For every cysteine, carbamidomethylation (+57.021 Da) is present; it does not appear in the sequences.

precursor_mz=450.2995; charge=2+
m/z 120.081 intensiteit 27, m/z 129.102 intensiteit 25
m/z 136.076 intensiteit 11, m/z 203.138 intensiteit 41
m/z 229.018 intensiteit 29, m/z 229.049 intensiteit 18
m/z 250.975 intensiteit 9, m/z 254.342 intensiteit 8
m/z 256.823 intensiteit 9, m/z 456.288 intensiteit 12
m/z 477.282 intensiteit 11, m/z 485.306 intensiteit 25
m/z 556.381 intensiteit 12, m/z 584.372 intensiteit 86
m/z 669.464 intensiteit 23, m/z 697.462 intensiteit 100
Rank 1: KLTAAVLLA
Match confidence: high, 90%
PTMs: none
Molecular formula: C42H78N10O11
Calculated monoisotopic mass: 898.5852 Da
Precursor error: -0.8 ppm
Explained intensity: 64%
Backbone bonds with an ion: 3 of 8
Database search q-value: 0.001
Protein match: Glucose 1,6-bisphosphate synthase (PGM2L1, Q6PCE3)
Location: 132-140
Measured neutral mass: 898.584 Da
Residues whose order the peaks leave open: K1-A5, L8-A9
Ions assigned:
203.138,y2
485.306,b5
556.381,a6
584.372,b6
669.464,a7
697.462,b7

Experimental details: This sample is of Homo sapiens origin. The proteins had been digested by Lys-N. The fragmentation method was HCD, and the measurements were made on Orbitrap Eclipse.